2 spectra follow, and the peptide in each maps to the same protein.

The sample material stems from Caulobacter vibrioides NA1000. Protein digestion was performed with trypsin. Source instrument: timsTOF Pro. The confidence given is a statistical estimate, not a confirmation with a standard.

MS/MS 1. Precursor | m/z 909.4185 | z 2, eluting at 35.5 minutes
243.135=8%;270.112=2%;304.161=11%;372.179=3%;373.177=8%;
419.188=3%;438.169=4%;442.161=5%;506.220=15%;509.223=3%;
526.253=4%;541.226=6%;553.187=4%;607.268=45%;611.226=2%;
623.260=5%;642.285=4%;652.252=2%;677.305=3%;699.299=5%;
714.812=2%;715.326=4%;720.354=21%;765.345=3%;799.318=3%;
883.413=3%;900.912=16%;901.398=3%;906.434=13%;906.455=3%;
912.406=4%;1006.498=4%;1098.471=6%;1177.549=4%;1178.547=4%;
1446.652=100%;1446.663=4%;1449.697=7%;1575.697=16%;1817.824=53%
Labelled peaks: 304.161 y2 +ER; 419.188 y3 +D; 506.220 y4 +S; 607.268 y5 +T; 720.354 y6 +I; 906.434 y7 +W; 1177.549 y10 +GDV; 1446.652 y13 +PGD; 1575.697 y14 +E; 243.135 b2 +LE; 372.179 b3 +E; 526.253 b5 +PG; 912.406 b9; 1098.471 b10 +W; 715.326 y13-NH3^2; 623.260 b6-H2O; 900.912 p-NH3^2; 1817.824 p; 442.161 internal-PGDGD; 541.226 internal-PGDGDV; 1178.547 y10+i
Candidate sequences: {"LEEPGDGDVWITSDER": "99%"}

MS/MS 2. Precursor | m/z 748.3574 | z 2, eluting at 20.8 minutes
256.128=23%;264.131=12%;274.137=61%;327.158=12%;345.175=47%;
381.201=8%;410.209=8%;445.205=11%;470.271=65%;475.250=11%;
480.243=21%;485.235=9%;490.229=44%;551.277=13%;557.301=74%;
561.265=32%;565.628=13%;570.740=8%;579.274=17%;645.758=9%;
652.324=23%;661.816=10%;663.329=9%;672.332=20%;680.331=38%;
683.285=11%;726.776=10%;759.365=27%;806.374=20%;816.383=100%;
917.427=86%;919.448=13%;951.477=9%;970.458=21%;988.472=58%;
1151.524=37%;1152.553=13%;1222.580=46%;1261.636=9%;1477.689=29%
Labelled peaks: 470.271 y4; 557.301 y5 +S; 672.332 y6 +D; 759.365 y7 +S; 816.383 y8 +G; 917.427 y9 +T; 988.472 y10 +A; 1151.524 y11 +Y; 1222.580 y12 +A; 274.137 b3 +SSV; 345.175 b4 +A; 579.274 b6 +YA; 680.331 b7 +T; 970.458 y10-H2O; 652.324 y13-H2O^2; 256.128 b3-H2O; 490.229 b5-H2O; 561.265 b6-H2O; 806.374 b9-H2O; 551.277 a6
Candidate sequences: {"SSVAYATGSDSPPTR": "99%"}

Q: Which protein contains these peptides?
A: histidine kinase (ntrY, A0A0H3C8W0).

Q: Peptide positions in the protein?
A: SSVAYATGSDSPPTR (2-16), LEEPGDGDVWITSDER (606-621).

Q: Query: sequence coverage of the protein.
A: The protein has 747 residues and they cover 31 of them (4%).